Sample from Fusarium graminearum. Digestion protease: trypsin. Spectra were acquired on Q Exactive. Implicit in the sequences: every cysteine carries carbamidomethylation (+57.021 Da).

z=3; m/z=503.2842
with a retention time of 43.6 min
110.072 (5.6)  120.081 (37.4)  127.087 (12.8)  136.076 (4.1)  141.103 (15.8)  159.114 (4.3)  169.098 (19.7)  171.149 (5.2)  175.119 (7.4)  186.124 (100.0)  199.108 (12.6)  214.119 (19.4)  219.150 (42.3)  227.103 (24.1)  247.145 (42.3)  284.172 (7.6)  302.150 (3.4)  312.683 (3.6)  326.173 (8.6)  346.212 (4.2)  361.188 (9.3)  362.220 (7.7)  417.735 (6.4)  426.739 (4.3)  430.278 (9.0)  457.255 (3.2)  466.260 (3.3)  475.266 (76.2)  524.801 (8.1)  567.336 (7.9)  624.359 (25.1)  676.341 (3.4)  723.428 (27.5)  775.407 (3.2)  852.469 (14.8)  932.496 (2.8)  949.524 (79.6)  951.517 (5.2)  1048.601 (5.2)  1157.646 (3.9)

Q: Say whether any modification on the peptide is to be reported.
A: No reportable modification.

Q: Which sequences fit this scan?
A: NVFVVPEVGHGVVR (0.99)

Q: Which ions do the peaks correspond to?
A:
186.124 → a2
949.524 → y9
475.266 → y9^2
219.150 → int. VF-28
247.145 → int. VF
120.081 → Imm-F
723.428 → y7
624.359 → y6
227.103 → int. PE
214.119 → b2
852.469 → y8
199.108 → int. PE-28
361.188 → b3
430.278 → y4
326.173 → int. VPE
524.801 → y10^2
567.336 → y5
362.220 → y7^2
284.172 → y5^2
175.119 → y1
417.735 → y8-18^2
110.072 → Imm-H
1048.601 → y10
426.739 → y8^2
346.212 → int. VFV
312.683 → y6^2
466.260 → y9-18^2
932.496 → y9-17

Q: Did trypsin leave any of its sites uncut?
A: It has none.

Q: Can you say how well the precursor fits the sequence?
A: A theoretical m/z of 503.2842 puts the error at 0.0 ppm.

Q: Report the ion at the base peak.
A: Ion: a2. m/z: 186.124. Corresponds to the first 2 residues (NV), charge 1+, minus CO.